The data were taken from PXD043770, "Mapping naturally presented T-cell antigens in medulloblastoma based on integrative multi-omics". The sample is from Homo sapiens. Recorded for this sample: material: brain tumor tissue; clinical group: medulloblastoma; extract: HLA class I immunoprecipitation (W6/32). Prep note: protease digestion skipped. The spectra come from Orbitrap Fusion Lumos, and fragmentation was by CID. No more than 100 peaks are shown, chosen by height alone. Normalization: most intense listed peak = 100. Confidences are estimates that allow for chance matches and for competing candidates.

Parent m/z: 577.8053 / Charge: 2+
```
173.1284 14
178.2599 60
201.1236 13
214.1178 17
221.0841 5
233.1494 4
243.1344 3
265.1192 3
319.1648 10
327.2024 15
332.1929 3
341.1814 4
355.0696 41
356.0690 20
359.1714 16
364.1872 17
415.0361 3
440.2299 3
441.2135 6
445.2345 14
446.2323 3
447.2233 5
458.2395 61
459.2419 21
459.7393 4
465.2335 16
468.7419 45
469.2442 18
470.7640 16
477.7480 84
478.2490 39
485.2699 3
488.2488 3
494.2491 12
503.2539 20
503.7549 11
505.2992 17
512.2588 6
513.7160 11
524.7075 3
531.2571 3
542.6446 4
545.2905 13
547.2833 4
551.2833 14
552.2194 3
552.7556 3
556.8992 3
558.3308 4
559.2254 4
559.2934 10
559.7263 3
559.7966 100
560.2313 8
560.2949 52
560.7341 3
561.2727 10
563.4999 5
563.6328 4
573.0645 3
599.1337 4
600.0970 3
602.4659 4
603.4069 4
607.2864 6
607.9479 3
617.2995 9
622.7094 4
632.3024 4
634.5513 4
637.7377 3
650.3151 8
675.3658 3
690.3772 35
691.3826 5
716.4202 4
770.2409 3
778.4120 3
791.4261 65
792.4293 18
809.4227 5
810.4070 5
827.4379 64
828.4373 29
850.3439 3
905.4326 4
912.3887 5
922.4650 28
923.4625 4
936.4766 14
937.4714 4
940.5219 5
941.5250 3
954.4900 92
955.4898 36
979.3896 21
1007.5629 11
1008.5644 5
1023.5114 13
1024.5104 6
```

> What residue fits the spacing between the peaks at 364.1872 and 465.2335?
The spacing of 101.0463 matches threonine (T), whose residue mass is 101.0477.

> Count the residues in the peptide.
11 amino acid residues.

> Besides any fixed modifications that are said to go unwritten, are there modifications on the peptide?
Negative.

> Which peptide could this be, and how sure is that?
SLYTNAKGSTI
Probability correct: 99%

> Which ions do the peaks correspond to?
a2 173.1284, b2 201.1236, y2 233.1494, int. YT 265.1192, b3 364.1872, b4-H2O 447.2233, b4 465.2335, y9-H2O 2+ 468.7419, y9-H2O 2+ isotope 469.2442, y9 2+ 477.7480, y9 2+ isotope 478.2490, b10-H2O 2+ 503.2539, b10-H2O 2+ isotope 503.7549, y5 505.2992, b10 2+ 512.2588, y6-H2O 558.3308, b5-H2O 561.2727, b6-H2O 632.3024, b6 650.3151, y7 690.3772, y7 isotope 691.3826, b7 778.4120, y8 791.4261, y8 isotope 792.4293, b9-NH3 905.4326, b9 922.4650, b9 isotope 923.4625, y9-H2O 936.4766, y9 954.4900, y9 isotope 955.4898, b10 1023.5114, b10 isotope 1024.5104

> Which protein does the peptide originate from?
Protein max (MAX, P61244), residues 121 to 131.